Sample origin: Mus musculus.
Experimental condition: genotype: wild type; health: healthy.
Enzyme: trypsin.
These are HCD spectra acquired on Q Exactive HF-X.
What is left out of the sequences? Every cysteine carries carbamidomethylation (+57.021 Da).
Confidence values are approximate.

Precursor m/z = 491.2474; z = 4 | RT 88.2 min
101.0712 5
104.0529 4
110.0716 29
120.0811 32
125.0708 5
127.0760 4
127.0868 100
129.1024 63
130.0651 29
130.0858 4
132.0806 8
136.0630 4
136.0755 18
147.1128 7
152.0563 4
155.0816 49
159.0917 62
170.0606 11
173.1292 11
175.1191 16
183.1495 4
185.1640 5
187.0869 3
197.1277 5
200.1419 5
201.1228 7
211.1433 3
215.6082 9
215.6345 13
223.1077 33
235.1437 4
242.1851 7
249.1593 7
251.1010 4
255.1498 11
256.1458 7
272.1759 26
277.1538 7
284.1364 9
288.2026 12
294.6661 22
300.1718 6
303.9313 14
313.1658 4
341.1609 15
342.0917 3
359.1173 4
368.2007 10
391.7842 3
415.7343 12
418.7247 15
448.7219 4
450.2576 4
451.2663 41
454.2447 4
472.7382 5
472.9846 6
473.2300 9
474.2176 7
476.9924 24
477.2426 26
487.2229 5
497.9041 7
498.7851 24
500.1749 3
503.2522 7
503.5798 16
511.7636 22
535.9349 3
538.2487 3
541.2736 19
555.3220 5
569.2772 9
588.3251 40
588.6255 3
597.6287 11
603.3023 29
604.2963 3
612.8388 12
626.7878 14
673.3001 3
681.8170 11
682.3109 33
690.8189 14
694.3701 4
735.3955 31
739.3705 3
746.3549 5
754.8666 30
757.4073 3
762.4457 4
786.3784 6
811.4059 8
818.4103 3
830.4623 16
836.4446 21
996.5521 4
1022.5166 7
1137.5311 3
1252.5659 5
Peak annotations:
- 175.12: y1 +R
- 288.20: y2 +L
- 451.27: y3 +Y
- 588.33: y4 +H
- 294.67: y4++
- 735.40: y5 +F
- 368.20: y5++
- 836.44: y6 +T
- 418.72: y6++
- 1022.52: y7 +W
- 511.76: y7++
- 569.28: y8++ +D
- 1252.57: y9 +D
- 626.79: y9++
- 690.82: y10++ +Q
- 754.87: y11++ +K
- 503.58: y11+++
- 811.41: y12++ +L
- 541.27: y12+++
- 603.30: y13+++ +W
- 476.99: y14++++ +P
- 155.08: b2 +GP
- 341.16: b3 +W
- 454.24: b4 +L
- 503.25: y7-NH3++
- 681.82: y10-H2O++
- 682.31: y10-NH3++
- 746.35: y11-NH3++
- 127.09: a2
- 313.17: a3
- 242.19: internal LK
- 249.16: internal YL-CO
- 272.18: internal WL-CO
- 277.15: internal YL
- 300.17: internal WL
- 359.12: internal QDD
- 101.07: immonium Q
- 110.07: immonium H
- 120.08: immonium F
- 136.08: immonium Y
- 159.09: immonium W
- 477.24: y14++++ iso1
Top candidate: GPWLKQDDWTFHYLR
Confidence: 99%
Mods: none | Calculated mass: 1960.9584 Da | Precursor mass error: +1.1 ppm | Explained intensity: 65% | Species: Mus musculus | Measured neutral mass: 1960.960 Da | Residues whose order the peaks leave open: none